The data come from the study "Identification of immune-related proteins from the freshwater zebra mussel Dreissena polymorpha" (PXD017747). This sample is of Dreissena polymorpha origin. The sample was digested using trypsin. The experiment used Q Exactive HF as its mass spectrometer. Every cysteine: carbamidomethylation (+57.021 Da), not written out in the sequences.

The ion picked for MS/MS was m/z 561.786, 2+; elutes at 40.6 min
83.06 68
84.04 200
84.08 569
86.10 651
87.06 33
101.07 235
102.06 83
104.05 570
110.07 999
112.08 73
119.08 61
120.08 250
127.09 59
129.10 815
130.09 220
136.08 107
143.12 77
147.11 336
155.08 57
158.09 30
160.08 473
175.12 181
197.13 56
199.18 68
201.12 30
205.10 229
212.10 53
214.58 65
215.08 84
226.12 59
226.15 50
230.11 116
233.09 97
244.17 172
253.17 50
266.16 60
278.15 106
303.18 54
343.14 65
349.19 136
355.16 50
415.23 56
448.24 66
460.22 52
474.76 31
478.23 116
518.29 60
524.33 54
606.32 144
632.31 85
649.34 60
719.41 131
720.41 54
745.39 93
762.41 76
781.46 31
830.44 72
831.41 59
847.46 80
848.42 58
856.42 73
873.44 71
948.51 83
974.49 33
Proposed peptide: no confident match